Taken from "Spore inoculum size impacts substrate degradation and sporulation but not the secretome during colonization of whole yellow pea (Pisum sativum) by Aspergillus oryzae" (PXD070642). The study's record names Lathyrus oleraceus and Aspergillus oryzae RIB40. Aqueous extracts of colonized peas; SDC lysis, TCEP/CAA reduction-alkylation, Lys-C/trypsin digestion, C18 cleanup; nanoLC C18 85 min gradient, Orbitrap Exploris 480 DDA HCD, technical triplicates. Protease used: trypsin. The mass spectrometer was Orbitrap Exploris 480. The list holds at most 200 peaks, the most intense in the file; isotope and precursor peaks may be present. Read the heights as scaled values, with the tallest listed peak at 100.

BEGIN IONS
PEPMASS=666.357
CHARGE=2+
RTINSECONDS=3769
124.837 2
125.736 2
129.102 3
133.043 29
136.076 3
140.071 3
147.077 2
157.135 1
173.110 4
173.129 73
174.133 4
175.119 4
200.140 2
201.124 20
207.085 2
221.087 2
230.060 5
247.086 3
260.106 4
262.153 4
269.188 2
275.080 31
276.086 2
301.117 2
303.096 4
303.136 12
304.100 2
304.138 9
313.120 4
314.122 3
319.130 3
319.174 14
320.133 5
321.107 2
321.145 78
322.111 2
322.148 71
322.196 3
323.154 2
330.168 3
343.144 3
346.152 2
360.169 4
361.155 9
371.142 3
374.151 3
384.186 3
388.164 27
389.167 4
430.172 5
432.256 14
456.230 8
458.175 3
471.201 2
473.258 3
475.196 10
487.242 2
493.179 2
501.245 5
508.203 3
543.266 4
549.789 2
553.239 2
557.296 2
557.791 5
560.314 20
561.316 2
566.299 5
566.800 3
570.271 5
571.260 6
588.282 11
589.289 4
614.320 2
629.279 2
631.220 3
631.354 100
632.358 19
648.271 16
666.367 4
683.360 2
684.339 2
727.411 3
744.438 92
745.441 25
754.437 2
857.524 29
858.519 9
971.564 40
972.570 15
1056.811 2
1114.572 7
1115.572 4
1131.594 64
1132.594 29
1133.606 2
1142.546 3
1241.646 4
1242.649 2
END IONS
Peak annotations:
175.119	y1
262.153	y2
319.174	y3
432.256	y4
560.314	y5
631.354	y6
744.438	y7
857.524	y8
971.564	y9
1131.594	y10
566.299	y10++
201.124	b2
361.155	b3
475.196	b4
588.282	b5
727.411	y7-NH3
1114.572	y10-NH3
557.296	y10-H2O++
557.791	y10-NH3++
343.144	b3-H2O
458.175	b4-NH3
570.271	b5-H2O
571.260	b5-NH3
683.360	b6-H2O
684.339	b6-NH3
173.129	a2
247.086	internal-C[+57.0215]N-CO
260.106	internal-VC[+57.0215]
275.080	internal-C[+57.0215]N
374.151	internal-VC[+57.0215]N
388.164	internal-C[+57.0215]NL
133.043	imm C(cam)
174.133	a2 isotope
276.086	internal-C[+57.0215]N isotope
389.167	internal-C[+57.0215]NL isotope
561.316	y5 isotope
566.800	y10++ isotope
589.289	b5 isotope
632.358	y6 isotope
745.441	y7 isotope
972.570	y9 isotope
1115.572	y10-NH3 isotope
1132.594	y10 isotope
1133.606	y10 2nd isotope
Top hit: TVC[+57.0215]NLIAQLGSR (firm)
Modified residues: carbamidomethylation on C3; Monoisotopic mass: 1330.7027 Da; Explained intensity: 69%; Bond coverage: 10 of 11; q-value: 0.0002; Organism: Aspergillus oryzae; Stretches of unproven order: T1-V2